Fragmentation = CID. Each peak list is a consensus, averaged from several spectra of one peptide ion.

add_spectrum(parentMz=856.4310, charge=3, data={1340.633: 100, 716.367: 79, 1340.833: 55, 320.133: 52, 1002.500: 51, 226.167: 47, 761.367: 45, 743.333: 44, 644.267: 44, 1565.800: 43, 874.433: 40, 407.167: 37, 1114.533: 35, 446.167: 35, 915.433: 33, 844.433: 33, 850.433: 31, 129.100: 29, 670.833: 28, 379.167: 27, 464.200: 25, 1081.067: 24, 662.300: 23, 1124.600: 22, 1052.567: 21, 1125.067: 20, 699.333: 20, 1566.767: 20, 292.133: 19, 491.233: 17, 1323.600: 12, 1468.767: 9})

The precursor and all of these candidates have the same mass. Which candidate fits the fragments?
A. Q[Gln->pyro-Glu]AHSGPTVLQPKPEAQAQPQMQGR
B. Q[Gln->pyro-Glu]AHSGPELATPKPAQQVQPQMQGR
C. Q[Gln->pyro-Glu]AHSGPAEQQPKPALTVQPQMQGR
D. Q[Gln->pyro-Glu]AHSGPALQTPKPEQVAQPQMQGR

Q[Gln->pyro-Glu]AHSGPTVLQPKPEAQAQPQMQGR, listed as A.

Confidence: 99%
Assignments: 292.133 -> a3, 320.133 -> b3, 407.167 -> b4, 446.167 -> b5-H2O, 464.200 -> b5, 491.233 -> y4, 644.267 -> b7-H2O, 662.300 -> b7, 670.833 -> y12²⁺, 699.333 -> y6-NH3, 716.367 -> y6, 743.333 -> b8-H2O, 761.367 -> b8, 844.433 -> y7, 850.433 -> precursor-H2O³⁺, 874.433 -> b9, 915.433 -> y8, 1002.500 -> b10, 1052.567 -> y19²⁺, 1081.067 -> y20²⁺, 1114.533 -> y10, 1124.600 -> y21²⁺, 1323.600 -> y12-NH3, 1340.633 -> y12, 1468.767 -> y13, 1565.800 -> y14